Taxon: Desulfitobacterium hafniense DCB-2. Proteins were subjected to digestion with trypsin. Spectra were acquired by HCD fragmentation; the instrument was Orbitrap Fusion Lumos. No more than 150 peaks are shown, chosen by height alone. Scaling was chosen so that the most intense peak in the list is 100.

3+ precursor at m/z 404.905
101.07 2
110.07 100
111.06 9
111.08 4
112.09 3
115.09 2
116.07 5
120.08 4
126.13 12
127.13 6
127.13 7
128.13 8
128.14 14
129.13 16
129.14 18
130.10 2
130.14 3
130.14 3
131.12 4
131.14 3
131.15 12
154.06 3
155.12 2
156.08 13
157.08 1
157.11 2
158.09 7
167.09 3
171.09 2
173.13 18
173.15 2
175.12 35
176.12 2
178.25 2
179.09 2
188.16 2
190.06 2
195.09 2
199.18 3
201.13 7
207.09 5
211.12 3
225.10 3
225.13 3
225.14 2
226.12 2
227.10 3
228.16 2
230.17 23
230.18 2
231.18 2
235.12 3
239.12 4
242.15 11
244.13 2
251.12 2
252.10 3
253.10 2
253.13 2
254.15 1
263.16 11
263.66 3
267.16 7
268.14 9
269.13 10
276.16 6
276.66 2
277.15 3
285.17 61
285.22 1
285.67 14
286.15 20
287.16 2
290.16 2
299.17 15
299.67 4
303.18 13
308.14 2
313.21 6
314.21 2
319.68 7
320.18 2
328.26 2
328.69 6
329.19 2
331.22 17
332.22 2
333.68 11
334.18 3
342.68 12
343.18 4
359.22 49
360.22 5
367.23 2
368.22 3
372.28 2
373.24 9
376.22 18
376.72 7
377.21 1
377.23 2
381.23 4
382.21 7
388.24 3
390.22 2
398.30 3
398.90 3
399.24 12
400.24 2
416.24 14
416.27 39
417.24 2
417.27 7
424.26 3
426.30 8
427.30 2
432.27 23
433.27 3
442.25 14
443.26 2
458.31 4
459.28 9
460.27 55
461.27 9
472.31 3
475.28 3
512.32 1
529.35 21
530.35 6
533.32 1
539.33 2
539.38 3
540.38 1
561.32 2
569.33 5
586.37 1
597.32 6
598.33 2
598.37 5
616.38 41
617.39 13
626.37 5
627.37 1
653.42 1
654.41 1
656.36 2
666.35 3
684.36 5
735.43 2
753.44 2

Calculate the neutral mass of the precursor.
It is 1211.693 Da, since (m/z − 1.00728) × 3 gives that value.

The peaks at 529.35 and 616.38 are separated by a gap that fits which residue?
Spacing 87.03 -> serine (S), residue mass 87.03.

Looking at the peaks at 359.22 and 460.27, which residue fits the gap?
The interval measures 101.05 and matches threonine (T), residue mass 101.05.

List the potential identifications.
1. [+229.1629]-ETHSILQR (99%)

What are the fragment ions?
ion	m/z
y1	175.12
y2	303.18
y3	416.27
y4	529.35
y5	616.38
y6	753.44
b1	359.22
b2	460.27
b3	597.32
b3++	299.17
b4	684.36
b4++	342.68
y1-H2O	157.11
y1-NH3	158.09
y2-H2O	285.17
y2-NH3	286.15
y3-NH3	399.24
y4-NH3	512.32
y5-H2O	598.37
y6-H2O	735.43
y6-H2O++	368.22
b2-H2O	442.25
b3-H2O++	290.16
b4-H2O	666.35
b4-H2O++	333.68
b5-H2O++	390.22
a1	331.22
a2	432.27
a3	569.33
a4	656.36
p-H2O+++	398.90
internal SI-CO	173.13
internal SI	201.13
internal HS-H2O	207.09
internal TH-CO	211.12
internal HS	225.10
internal TH	239.12
internal LQ	242.15
internal SIL	314.21
imm Q	101.07
imm H	110.07
imm R-NH3	112.09
whole tag	230.17
tag reporter	126.13
tag reporter	127.13
tag reporter	127.13
tag reporter	128.13
tag reporter	128.14
tag reporter	129.13
tag reporter	129.14
tag reporter	130.14
tag reporter	130.14
tag reporter	131.14
tag reporter	131.15
imm H iso1	111.08
y1 iso1	176.12
whole tag iso1	231.18
y2-NH3 iso1	287.16
b3++ iso1	299.67
a1 iso1	332.22
b4-H2O++ iso1	334.18
b4++ iso1	343.18
b1 iso1	360.22
y3-NH3 iso1	400.24
y3 iso1	417.27
a2 iso1	433.27
b2-H2O iso1	443.26
b2 iso1	461.27
y4 iso1	530.35
b3 iso1	598.33
y5 iso1	617.39